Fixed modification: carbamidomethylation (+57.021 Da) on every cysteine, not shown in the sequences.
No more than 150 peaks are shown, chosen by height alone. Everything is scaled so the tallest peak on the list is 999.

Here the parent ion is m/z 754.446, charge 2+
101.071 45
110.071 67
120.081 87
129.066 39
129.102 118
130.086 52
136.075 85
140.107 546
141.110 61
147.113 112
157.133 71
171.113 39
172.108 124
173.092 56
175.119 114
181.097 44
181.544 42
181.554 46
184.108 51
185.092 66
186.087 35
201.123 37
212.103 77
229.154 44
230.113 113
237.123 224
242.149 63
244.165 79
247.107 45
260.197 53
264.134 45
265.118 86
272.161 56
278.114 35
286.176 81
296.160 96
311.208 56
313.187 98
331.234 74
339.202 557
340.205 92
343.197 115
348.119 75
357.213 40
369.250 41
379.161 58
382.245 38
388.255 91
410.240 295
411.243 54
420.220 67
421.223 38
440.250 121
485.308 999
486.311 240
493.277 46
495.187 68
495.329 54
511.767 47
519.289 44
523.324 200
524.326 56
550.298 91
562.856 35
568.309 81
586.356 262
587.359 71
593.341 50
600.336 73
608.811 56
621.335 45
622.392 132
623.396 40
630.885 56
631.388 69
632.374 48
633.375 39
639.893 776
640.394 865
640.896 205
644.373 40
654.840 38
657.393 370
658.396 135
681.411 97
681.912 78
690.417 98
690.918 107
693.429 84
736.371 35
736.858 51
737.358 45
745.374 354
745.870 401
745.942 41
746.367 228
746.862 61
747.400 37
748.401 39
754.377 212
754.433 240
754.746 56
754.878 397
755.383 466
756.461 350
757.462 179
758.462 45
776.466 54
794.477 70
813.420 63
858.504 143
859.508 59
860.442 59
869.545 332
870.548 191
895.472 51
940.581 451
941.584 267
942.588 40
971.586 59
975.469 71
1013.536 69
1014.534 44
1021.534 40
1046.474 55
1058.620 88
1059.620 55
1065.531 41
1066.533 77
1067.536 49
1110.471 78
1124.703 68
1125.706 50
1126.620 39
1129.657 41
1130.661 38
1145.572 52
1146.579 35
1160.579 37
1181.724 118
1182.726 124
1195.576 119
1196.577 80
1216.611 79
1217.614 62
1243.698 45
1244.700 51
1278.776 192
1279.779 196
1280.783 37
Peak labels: [(147.113, "y1"), (331.234, "y2"), (388.255, "y3"), (485.308, "y4"), (586.356, "y5"), (657.393, "y6"), (756.461, "y7"), (869.545, "y8"), (940.581, "y9"), (1124.703, "y10"), (562.856, "y10++"), (1181.724, "y11"), (1278.776, "y12"), (639.893, "y12++"), (690.417, "y13++"), (129.066, "b2"), (230.113, "b3"), (568.309, "b6"), (129.102, "y1-H2O"), (130.086, "y1-NH3"), (630.885, "y12-H2O++"), (681.411, "y13-H2O++"), (212.103, "b3-H2O"), (550.298, "b6-H2O"), (621.335, "b7-H2O"), (101.071, "a2"), (272.161, "int. VAT"), (313.187, "int. GK[Propionyl]A"), (339.202, "int. PGK[Propionyl]"), (369.250, "int. K[Propionyl]AL"), (410.240, "int. PGK[Propionyl]A"), (440.250, "int. TPGK[Propionyl]"), (523.324, "int. PGK[Propionyl]AL"), (622.392, "int. PGK[Propionyl]ALV"), (340.205, "int. PGK[Propionyl] iso1"), (411.243, "int. PGK[Propionyl]A iso1"), (486.311, "y4 iso1"), (524.326, "int. PGK[Propionyl]AL iso1"), (587.359, "y5 iso1"), (623.396, "int. PGK[Propionyl]ALV iso1"), (631.388, "y12-H2O++ iso1"), (640.394, "y12++ iso1"), (640.896, "y12++ iso2"), (658.396, "y6 iso1"), (681.912, "y13-H2O++ iso1"), (690.918, "y13++ iso1"), (757.462, "y7 iso1"), (758.462, "y7 iso2"), (870.548, "y8 iso1"), (941.584, "y9 iso1"), (942.588, "y9 iso2"), (1125.706, "y10 iso1"), (1182.726, "y11 iso1"), (1279.779, "y12 iso1"), (1280.783, "y12 iso2")]
Proposed sequence: GATPGK[Propionyl]ALVATPGK[Propionyl]K
Probability: 0.90
Molecular formula: C68H118N18O20 | Bond coverage: 13 of 14 | Precursor neutral mass: 1506.877 Da | Stretches of unproven order: G1-A2

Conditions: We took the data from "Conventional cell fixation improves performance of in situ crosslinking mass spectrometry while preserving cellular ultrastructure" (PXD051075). Species listed for the study: Escherichia coli and Homo sapiens. Recorded for this sample: strain: A549; material: cells; treatment: 4% formaldehyde fixation; dose: 1 mM labeling reagent; time: 30 min labeling; medium: Ham's F-12K with 10% FBS. Proteolytic enzyme: trypsin. Acquisition details: instrument Orbitrap Eclipse, fragmentation HCD.